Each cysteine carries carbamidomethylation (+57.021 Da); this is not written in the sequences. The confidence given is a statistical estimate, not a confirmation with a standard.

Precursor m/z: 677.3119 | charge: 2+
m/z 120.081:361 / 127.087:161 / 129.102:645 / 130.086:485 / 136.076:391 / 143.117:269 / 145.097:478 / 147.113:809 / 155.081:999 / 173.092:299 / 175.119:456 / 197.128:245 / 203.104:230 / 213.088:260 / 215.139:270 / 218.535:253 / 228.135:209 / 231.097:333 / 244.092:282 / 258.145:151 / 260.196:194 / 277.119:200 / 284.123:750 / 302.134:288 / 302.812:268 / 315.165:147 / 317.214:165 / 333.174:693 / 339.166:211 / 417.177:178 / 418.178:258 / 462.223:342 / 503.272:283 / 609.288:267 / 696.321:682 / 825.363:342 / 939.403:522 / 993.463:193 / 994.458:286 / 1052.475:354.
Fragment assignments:
- F immonium, 120.081
- y1-H2O+, 129.102
- y1-NH3+, 130.086
- a2+, 145.097
- y1+, 147.113
- b2-H2O+, 155.081
- b2+, 173.092
- internal-TE-CO, 203.104
- internal-TE-H2O, 213.088
- internal-LN, 228.135
- internal-TE, 231.097
- internal-NE, 244.092
- y2-H2O+, 258.145
- internal-FE, 277.119
- b3-H2O+, 284.123
- b3+, 302.134
- y3-H2O+, 315.165
- y3+, 333.174
- y4+, 462.223
- y5+, 609.288
- y6+, 696.321
- y7+, 825.363
- y8+, 939.403
Peptide: ATELNESFEGEK (99%)
Error: -0.3 ppm
Bonds covered: 9 of 11
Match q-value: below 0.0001
Source protein: Plasmid-related protein (PMI2435, B4EWQ2)
Residues: 205-216
Protein's organism: Proteus mirabilis
Observed mass: 1352.609 Da

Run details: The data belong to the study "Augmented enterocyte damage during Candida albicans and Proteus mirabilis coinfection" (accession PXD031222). Species in the dataset: Candida albicans and Proteus mirabilis HI4320. Sample details: strain: HI4320; medium: KBM cell culture medium; treatment: none (unconditioned medium); time: 5 h. For digestion, trypsin was used. The spectra were recorded on Q Exactive HF.